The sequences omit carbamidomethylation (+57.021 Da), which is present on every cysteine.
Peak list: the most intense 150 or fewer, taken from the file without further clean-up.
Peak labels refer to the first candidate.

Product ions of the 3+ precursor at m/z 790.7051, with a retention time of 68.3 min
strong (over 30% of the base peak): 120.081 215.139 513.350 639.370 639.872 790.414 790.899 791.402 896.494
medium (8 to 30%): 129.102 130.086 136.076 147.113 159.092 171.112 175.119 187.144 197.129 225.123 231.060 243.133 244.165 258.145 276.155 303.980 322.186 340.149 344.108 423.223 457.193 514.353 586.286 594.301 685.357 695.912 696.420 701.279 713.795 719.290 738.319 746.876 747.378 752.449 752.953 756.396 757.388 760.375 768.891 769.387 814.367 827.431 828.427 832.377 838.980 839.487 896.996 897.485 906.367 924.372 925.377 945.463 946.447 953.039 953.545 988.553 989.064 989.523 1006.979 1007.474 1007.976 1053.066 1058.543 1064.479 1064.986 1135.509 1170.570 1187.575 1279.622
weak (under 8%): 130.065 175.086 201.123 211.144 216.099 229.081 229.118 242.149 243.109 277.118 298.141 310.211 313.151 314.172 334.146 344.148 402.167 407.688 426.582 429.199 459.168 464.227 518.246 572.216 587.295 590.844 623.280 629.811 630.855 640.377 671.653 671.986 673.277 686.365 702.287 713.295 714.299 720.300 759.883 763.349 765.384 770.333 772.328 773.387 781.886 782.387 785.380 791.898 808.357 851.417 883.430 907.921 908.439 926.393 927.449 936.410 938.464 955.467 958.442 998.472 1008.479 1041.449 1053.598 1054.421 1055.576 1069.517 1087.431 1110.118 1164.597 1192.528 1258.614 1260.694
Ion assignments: nothing assigned
Best match: unknown
Precursor neutral mass: 2369.093 Da

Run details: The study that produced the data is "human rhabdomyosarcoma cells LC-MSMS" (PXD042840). Sampled organism(s): Homo sapiens. Sample conditions: run type: blank. The sample was digested using trypsin. Acquisition: HCD on Q Exactive HF.